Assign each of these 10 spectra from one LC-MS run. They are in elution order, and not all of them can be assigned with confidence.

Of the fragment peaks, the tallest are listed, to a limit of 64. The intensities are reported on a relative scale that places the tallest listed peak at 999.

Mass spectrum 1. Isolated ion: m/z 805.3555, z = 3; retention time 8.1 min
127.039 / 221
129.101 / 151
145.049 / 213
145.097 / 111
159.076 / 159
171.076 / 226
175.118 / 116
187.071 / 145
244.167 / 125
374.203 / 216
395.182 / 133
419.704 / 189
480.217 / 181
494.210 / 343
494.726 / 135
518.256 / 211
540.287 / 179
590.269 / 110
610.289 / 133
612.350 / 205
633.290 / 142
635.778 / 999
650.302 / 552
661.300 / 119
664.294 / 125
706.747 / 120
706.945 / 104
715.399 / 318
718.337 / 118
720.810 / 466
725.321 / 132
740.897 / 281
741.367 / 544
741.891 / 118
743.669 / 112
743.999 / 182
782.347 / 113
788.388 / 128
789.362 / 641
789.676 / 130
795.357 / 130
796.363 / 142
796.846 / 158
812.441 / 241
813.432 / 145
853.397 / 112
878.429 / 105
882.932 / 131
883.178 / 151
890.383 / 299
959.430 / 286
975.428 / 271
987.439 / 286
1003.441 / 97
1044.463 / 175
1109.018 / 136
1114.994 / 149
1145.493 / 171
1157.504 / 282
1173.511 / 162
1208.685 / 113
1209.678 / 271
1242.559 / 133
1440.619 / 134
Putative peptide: GEP(ox)GPQGHAGAP(ox)GPP(ox)GP(ox)P(ox)GSNGSP(ox)GGK, probability 0.20 / GEP(ox)GPQGHAGAP(ox)GP(ox)P(ox)GPP(ox)GSNGSP(ox)GGK, probability 0.15 / none of these, probability 0.65
Positional isomers that this scan does not fully resolve.
Matched peaks for the first candidate:
129.10 y1-18
159.08 a2
187.07 b2
374.20 y4
518.26 y6
975.43 b11
1145.49 b13
1242.56 b14

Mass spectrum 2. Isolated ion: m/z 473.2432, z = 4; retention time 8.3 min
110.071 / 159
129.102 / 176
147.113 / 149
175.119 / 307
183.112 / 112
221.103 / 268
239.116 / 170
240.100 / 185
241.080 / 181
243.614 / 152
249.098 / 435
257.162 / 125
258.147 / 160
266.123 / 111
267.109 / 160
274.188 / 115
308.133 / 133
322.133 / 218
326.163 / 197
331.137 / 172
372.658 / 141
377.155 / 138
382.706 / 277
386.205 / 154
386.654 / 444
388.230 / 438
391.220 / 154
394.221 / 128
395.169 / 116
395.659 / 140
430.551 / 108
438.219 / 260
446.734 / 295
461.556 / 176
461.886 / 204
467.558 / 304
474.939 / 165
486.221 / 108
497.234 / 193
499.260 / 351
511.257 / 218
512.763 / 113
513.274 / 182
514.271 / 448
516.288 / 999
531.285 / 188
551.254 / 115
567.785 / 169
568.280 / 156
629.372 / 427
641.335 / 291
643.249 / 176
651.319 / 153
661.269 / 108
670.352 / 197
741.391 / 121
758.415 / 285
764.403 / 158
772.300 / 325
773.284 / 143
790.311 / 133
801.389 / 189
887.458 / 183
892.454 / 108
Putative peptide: unidentified

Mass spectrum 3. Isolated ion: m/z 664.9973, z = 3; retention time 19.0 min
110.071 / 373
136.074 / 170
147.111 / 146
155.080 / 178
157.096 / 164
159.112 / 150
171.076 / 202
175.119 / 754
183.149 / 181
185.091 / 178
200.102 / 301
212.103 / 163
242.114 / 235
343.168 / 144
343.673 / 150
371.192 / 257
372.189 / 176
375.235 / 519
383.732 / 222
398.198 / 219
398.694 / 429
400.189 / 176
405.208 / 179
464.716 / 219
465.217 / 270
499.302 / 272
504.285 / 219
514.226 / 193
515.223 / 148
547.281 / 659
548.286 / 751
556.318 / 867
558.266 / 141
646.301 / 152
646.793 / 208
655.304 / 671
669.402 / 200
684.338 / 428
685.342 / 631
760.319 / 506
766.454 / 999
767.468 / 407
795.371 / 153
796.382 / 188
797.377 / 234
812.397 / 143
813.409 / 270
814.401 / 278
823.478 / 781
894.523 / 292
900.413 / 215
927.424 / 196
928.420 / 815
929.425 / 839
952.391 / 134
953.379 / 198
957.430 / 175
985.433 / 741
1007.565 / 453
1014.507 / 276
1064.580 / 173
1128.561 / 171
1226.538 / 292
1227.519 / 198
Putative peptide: unknown

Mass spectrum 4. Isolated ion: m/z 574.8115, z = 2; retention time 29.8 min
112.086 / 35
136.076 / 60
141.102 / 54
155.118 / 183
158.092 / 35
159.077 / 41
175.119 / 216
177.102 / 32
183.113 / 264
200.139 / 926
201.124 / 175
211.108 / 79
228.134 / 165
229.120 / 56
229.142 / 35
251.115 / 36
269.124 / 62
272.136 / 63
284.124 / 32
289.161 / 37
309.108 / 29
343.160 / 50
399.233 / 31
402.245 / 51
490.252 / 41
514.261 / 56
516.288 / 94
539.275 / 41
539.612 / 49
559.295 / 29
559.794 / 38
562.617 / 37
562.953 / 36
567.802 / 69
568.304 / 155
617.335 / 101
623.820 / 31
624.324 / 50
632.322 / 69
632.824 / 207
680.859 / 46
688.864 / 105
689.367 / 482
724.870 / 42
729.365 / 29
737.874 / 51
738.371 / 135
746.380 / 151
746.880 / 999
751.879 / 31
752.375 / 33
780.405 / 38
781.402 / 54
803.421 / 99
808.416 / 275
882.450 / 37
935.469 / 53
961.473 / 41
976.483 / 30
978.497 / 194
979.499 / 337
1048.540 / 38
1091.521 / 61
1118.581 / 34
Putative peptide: VTSSGSININR selected as M+1, probability 0.99
Matched peaks:
112.09 imm R-17
158.09 y1-17
175.12 y1
183.11 b2-18
201.12 b2
272.14 y2-17
289.16 y2
402.25 y3
516.29 y4
632.32 b7
1048.54 y10

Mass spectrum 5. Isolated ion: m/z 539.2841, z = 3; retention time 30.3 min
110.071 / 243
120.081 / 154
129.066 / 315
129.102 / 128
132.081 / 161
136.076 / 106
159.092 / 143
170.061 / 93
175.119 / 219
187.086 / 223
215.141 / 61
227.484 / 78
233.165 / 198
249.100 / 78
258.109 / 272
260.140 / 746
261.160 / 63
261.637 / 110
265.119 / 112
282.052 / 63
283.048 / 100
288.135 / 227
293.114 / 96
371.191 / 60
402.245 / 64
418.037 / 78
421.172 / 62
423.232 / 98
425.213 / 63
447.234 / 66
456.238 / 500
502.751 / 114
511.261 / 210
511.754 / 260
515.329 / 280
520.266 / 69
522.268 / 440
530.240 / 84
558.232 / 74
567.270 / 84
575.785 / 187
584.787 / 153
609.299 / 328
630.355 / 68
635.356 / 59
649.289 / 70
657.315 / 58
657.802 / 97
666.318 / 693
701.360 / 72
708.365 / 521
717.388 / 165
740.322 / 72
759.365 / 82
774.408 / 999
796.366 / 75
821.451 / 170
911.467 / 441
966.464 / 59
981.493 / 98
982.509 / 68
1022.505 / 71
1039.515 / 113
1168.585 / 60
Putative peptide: LKPNLGN(deam)GADLPSYR, probability 0.45 / LKPN(deam)LGNGADLPSYR, probability 0.05 / none of these, probability 0.50
Positional isomers that this scan does not fully resolve.
Matched peaks for the first candidate:
136.08 imm Y
175.12 y1
261.64 y4^2
425.21 y3
522.27 y4
635.36 y5
981.49 b10

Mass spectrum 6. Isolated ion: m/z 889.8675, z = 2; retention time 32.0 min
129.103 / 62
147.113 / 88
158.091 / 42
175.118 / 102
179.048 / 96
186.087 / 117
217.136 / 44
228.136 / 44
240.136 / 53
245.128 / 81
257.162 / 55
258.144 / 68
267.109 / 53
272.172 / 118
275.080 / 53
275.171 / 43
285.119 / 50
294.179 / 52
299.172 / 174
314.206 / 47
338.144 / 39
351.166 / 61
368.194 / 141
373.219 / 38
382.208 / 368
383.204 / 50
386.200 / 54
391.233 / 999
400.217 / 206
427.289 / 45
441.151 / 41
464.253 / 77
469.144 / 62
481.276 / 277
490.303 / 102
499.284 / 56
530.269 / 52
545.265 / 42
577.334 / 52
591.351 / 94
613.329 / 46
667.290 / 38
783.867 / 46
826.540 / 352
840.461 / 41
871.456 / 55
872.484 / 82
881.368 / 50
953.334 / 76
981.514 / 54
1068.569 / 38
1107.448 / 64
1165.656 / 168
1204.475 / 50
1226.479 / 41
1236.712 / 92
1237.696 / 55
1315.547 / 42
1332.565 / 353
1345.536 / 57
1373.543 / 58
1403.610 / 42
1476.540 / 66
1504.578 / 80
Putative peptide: GGC(cam)TAPGAGSDIC(cam)FMQK plus a sodium ion in place of a proton (+21.982 Da), site not determined, probability 0.90
Matched peaks:
129.10 y1-18
147.11 y1
257.16 y2-18
258.14 y2-17
275.08 b3
275.17 y2
881.37 precursor-17^2
953.33 b11
1107.45 y9
1315.55 y12-17
1332.57 y12
1373.54 b14
1403.61 y13
1504.58 b15

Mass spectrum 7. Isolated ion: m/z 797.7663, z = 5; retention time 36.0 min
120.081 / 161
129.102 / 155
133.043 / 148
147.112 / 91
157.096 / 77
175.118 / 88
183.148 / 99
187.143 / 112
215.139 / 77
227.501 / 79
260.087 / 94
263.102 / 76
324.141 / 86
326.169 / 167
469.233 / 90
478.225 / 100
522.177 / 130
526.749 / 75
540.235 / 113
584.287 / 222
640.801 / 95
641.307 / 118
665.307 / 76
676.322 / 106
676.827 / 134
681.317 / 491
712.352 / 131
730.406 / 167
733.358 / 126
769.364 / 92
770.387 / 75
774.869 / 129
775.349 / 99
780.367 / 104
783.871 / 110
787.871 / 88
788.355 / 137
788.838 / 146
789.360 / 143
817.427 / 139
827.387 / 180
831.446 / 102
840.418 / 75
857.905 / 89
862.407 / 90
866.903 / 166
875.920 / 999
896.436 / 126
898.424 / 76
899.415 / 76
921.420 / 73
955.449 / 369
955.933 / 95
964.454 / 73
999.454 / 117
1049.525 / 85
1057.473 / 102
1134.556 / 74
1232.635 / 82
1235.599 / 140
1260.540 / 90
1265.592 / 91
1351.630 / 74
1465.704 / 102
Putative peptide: ASEKPAGAQDPIDALSGDFDSC(cam)PSTTETSTDTPKDKDK selected as M+2, probability 0.90
Matched peaks:
120.08 imm F
129.10 y1-18
133.04 imm C(cam)
147.11 y1
260.09 SGD internal
263.10 DF internal
326.17 DPI internal
478.23 b10^2
526.75 b11^2
540.24 PAGAQD internal
584.29 y16^3
640.80 b13^2
641.31 b13^2 M+1
676.32 b14^2
676.83 b14^2 M+1
712.35 b8
730.41 y6
733.36 y13^2
774.87 y14-18^2
775.35 y14-17^2
783.87 y14^2
827.39 y15^2
831.45 y7
840.42 b9
862.41 b18^2
866.90 y16-18^2
875.92 y16^2
955.45 b10
955.93 y17^2
999.45 y18^2
1134.56 y10
1235.60 y11
1351.63 b14
1465.70 y13

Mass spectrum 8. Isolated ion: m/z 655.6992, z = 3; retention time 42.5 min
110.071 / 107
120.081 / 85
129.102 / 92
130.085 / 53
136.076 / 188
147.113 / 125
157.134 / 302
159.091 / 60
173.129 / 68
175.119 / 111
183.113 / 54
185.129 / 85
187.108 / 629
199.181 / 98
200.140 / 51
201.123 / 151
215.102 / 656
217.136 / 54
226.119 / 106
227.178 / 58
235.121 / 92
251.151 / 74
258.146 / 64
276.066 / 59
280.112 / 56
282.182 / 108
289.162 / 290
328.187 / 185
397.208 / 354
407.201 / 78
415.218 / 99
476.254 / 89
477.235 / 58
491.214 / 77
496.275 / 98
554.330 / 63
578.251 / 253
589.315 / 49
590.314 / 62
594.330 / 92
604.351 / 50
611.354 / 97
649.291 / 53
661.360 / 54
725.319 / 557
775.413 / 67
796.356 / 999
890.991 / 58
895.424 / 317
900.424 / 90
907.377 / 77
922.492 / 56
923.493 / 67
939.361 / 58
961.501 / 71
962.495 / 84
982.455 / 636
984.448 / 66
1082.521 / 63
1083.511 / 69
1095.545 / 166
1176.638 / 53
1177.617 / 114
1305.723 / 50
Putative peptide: ALPQHLKPFETLLSQN(deam)K, probability 0.65 / ALPQHLKPFETLLSQ(deam)NK, probability 0.05 / none of these, probability 0.30
Positional isomers that this scan does not fully resolve.
Matched peaks for the first candidate:
110.07 imm H
120.08 imm F
129.10 y1-18
130.09 y1-17
147.11 y1
157.13 a2
185.13 b2
282.18 b3
477.24 y4
589.32 y10^2
590.31 y5
594.33 y15^3
890.99 y15^2
1177.62 y10
1305.72 y11

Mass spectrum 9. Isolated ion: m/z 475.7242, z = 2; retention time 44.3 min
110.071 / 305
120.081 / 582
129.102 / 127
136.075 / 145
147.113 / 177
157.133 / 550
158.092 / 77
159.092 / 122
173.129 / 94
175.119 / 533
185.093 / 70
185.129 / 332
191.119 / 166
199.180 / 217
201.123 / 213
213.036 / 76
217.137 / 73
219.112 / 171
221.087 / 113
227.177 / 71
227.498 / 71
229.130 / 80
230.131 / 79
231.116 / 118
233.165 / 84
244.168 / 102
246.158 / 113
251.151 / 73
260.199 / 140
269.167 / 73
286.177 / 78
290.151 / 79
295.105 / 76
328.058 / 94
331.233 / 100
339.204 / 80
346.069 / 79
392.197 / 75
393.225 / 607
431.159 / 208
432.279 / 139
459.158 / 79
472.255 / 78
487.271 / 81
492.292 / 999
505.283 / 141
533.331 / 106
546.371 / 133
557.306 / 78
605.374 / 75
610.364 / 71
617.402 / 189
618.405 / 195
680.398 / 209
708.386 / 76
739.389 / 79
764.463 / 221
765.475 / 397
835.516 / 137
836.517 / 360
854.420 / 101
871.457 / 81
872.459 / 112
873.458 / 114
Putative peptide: C(pyrocam)SDIVFAR, probability 0.70 / none of these, probability 0.30
Matched peaks:
120.08 imm F
158.09 y1-17
175.12 y1
213.04 b2-18
229.13 y2-17
246.16 y2
328.06 b3-18
346.07 b3
393.23 y3
431.16 a4
459.16 b4
492.29 y4
605.37 y5

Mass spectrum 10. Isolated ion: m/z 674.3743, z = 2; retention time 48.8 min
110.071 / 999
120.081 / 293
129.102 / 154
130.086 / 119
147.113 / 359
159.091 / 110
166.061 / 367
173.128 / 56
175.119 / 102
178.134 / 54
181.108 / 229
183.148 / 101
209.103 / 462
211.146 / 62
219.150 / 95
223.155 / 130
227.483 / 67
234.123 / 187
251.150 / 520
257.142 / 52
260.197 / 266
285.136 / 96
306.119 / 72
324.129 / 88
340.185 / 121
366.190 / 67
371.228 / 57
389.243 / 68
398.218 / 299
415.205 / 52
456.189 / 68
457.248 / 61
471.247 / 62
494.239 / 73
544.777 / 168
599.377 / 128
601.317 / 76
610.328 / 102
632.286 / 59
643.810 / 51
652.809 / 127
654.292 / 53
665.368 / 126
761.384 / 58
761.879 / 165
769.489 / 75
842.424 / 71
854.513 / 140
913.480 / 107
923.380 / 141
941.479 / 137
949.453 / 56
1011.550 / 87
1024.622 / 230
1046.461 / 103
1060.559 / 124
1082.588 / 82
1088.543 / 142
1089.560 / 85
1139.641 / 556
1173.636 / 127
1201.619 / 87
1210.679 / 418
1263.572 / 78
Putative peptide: no peptide assigned

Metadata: The sample comes from Bos taurus. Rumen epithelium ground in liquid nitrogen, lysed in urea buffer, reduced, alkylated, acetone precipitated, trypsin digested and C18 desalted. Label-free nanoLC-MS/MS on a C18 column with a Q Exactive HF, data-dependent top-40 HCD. Conditions of this sample: strain: Holstein; material: rumen epithelium. Peptides were produced with trypsin as the protease. Mass spectrometer Q Exactive HF, fragmentation HCD.